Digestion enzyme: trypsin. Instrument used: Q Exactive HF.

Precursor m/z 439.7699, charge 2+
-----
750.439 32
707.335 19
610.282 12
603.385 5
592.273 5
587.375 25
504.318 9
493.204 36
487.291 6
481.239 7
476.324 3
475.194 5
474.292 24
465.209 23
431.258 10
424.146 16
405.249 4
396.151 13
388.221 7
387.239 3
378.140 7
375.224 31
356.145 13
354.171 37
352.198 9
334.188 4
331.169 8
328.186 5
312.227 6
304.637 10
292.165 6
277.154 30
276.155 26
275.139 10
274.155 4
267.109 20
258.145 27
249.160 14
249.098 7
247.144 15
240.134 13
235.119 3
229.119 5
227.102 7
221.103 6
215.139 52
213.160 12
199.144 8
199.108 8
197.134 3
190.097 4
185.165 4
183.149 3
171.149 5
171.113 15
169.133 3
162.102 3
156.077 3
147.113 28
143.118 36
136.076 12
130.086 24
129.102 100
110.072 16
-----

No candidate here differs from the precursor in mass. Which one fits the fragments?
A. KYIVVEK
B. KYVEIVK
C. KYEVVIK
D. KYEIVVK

Answer: A (KYIVVEK). The counts of b and y ions that match are 10 for A, 4 for B, 4 for C and 4 for D.

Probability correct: 99%
Assignments: y(1)-H2O 129.102 | y(1)-NH3 130.086 | immonium Y 136.076 | y(1) 147.113 | y(2)-H2O 258.145 | b(2)-H2O 274.155 | b(2)-NH3 275.139 | y(2) 276.155 | b(2) 292.165 | IVV internal 312.227 | VVE internal 328.186 | y(3) 375.224 | b(3)-H2O 387.239 | b(3)-NH3 388.221 | b(3) 405.249 | prec-NH3 2+ 431.258 | y(4) 474.292 | a(4) 476.324 | b(4)-NH3 487.291 | b(4) 504.318 | y(5) 587.375 | b(5) 603.385 | y(6) 750.439